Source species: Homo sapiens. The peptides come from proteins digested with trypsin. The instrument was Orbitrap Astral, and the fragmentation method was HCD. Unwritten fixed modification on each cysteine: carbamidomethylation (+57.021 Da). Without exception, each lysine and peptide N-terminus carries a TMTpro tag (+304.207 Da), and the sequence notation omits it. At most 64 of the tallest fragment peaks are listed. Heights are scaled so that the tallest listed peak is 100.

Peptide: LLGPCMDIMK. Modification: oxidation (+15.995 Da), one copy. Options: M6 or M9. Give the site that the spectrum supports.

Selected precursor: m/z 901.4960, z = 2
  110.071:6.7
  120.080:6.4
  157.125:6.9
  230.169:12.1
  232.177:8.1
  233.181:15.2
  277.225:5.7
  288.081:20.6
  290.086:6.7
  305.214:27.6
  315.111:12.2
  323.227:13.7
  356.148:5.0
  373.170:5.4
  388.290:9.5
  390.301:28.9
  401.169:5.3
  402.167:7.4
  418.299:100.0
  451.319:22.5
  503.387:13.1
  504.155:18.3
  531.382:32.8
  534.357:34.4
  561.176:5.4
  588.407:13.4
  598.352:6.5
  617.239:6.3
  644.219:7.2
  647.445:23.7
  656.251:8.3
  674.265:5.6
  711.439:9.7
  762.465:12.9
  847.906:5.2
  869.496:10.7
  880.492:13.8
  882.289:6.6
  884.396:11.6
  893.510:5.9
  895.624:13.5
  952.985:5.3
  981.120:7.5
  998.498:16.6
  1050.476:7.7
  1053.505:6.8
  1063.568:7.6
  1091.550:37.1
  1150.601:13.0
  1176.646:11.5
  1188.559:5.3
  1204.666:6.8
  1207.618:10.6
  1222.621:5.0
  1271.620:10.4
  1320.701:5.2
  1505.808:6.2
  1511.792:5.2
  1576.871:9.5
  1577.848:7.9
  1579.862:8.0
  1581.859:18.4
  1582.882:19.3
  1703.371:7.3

Putting the modification on M9 matches y2+ at 598.352, y3+ at 711.439 and b7+ at 1091.550; putting it on M6 does not. M9 is the modified position, so the peptide reads LLGPCMDIM[+15.9949]K.

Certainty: 99%
Peaks accounted for: 305.21 intact tag, 315.11 internal GPC, 390.30 a1+, 418.30 b1+, 451.32 y1+, 503.39 a2+, 504.16 internal PCMD, 531.38 b2+, 534.36 y2-CH4SO+, 588.41 b3+, 598.35 y2+, 617.24 internal PCMDI, 647.45 y3-CH4SO+, 711.44 y3+, 762.47 y4-CH4SO+, 869.50 precursor-CH4SO++, 893.51 y5-CH4SO+, 1091.55 b7+, 1207.62 y8-CH4SO+, 1271.62 y8+, 1320.70 y9-CH4SO+